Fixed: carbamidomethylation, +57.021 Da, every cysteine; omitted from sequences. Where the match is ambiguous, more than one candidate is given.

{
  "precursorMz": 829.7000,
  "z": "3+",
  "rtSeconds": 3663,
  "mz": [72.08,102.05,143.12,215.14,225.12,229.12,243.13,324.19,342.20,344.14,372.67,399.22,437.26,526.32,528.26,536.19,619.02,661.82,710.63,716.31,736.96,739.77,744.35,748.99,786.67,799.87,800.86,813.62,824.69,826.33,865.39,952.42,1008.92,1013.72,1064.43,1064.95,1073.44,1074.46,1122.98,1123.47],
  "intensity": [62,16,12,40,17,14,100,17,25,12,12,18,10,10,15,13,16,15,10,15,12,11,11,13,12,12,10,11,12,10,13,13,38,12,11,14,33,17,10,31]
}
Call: ELVEN(+0.98)GDEYDAGVHDVPDELDR [85%]
Elemental formula: C104H155N27O44
Calculated mass: 2486.0721 Da
Error: +2.4 ppm
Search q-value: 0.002
From protein: Adenosylhomocysteinase (sam1, I3R100)
Residues: 375-396
Organism: Haloferax mediterranei
Ion assignments:
| m/z | ion |
|---|---|
| 72.08 | V immonium |
| 102.05 | a1 |
| 215.14 | a2 |
| 225.12 | b2-H2O |
| 229.12 | internal VE |
| 243.13 | b2 |
| 324.19 | b3-H2O |
| 342.20 | b3 |
| 344.14 | internal VEN(+0.98) |
| 372.67 | y6++ |
| 661.82 | y12++ |
| 744.35 | y6 |
| 748.99 | y20+++ |
| 800.86 | y14++ |
| 865.39 | y15++ |
| 1008.92 | y18++ |
| 1064.43 | y19-H2O++ |
| 1064.95 | y19-NH3++ |
| 1073.44 | y19++ |
| 1122.98 | y20++ |

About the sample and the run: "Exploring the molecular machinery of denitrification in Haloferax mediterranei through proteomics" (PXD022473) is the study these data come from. The sample material stems from Haloferax mediterranei ATCC 33500. Experimental condition: strain: R-4 (ATCC 33500); material: membrane fraction (detergent micelles); genotype: wild type; treatment: anaerobic with 50 mM nitrate (denitrifying); time: 6 days anaerobic incubation; medium: 20% salt water with 0.5% yeast extract; extract: Triton X-100 solubilised membrane proteins; method: reversed-phase peptide LC, positive ESI QTOF, Auto MS/MS. Digestion of the proteins employed trypsin. The spectra were recorded with CID fragmentation.